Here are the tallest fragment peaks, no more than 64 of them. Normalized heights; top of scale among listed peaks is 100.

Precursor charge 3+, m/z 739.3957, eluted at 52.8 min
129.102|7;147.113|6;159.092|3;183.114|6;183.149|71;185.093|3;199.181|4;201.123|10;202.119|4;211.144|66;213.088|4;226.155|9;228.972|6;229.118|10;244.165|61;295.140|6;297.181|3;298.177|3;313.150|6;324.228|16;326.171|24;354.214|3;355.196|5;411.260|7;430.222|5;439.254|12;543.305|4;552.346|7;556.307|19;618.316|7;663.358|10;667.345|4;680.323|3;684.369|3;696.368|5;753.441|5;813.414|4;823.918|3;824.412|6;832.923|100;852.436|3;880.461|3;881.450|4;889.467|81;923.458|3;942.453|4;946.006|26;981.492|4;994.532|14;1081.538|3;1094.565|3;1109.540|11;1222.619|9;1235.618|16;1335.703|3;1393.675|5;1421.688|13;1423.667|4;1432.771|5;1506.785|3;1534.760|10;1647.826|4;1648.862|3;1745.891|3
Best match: LDPLIWSRPPVEEQPSQPK, probability 0.99
PTMs: none; Elemental formula: C101H158N26O30; Calculated monoisotopic mass: 2215.1637 Da; Share of listed intensity explained: 85%; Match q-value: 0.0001; Order not fixed by the main ion series: L1-D2, W6-S7, P9-V11, P15-Q17
Peak labels: 147.113 y1; 244.165 y2; 556.307 y5; 684.369 y6; 813.414 y7; 942.453 y8; 1235.618 y11; 618.316 y11 2+; 696.368 y12 2+; 832.923 y14 2+; 889.467 y15 2+; 946.006 y16 2+; 994.532 y17 2+; 663.358 y17 3+; 229.118 b2; 326.171 b3; 439.254 b4; 129.102 y1-H2O; 226.155 y2-H2O; 354.214 y3-H2O; 355.196 y3-NH3; 667.345 y6-NH3; 1647.826 y14-NH3; 823.918 y14-H2O 2+; 824.412 y14-NH3 2+; 880.461 y15-H2O 2+; 201.123 a2; 298.177 a3; 411.260 a4; 183.149 internal-PL-CO; 185.093 internal-PS; 211.144 internal-PL; 213.088 internal-DP; 295.140 internal-QPS-H2O; 313.150 internal-QPS; 324.228 internal-PLI; 430.222 internal-WSR; 543.305 internal-IWSR; 680.323 internal-PPVEEQ; 753.441 internal-PLIWSR; 159.092 W immonium

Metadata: The sample: organism: Metallosphaera javensis; material: whole cells; treatment: none (host monoculture). Peptides were generated by digestion with trypsin. Run on Orbitrap Exploris 480, fragmented with HCD.